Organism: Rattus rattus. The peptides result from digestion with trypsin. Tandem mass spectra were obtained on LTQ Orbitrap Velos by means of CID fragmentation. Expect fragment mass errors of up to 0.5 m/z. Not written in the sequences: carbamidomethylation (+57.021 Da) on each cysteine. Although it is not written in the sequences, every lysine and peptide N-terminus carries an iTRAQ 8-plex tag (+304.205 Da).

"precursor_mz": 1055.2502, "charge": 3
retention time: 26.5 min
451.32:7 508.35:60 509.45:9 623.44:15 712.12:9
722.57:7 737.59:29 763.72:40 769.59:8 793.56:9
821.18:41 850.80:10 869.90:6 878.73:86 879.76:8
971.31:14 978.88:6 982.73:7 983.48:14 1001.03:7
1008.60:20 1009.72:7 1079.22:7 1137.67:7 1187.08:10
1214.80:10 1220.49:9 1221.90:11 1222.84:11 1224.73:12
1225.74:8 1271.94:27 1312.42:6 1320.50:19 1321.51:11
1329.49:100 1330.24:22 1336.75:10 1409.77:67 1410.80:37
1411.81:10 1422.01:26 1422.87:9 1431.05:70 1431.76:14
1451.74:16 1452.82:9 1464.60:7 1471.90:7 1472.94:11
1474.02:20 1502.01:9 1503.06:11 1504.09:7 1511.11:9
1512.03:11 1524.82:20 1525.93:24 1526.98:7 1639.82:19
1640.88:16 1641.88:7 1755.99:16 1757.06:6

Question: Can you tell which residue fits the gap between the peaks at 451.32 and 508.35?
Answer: The interval measures 57.03 and matches glycine (G), residue mass 57.02.

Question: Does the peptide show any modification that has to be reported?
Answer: No modification to report.

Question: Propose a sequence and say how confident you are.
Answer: KIQKDDDGQSESQAVNGK
How sure: good
Lower-ranked matches: none

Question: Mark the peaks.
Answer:
y1: 451.32
y2: 508.35
b1: 737.59
b5: 1525.93
b5 2+: 763.72
b6 2+: 821.18
b7: 1755.99
b7 2+: 878.73
b9 2+: 971.31
b11 2+: 1079.22
b13 2+: 1187.08
b15 2+: 1271.94
y2 13C: 509.45
b5 13C: 1526.98
b7 13C: 1757.06

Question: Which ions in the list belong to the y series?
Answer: y1 and y2.

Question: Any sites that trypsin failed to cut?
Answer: 2 skipped, after K1 and K4.

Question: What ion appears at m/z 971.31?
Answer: The peak at m/z 971.31 is assigned to b9 2+, which represents the first 9 residues (KIQKDDDGQ), charge 2+.

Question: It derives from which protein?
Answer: Chromogranin-A (Chga, P10354, Rattus norvegicus), residues 277 to 294.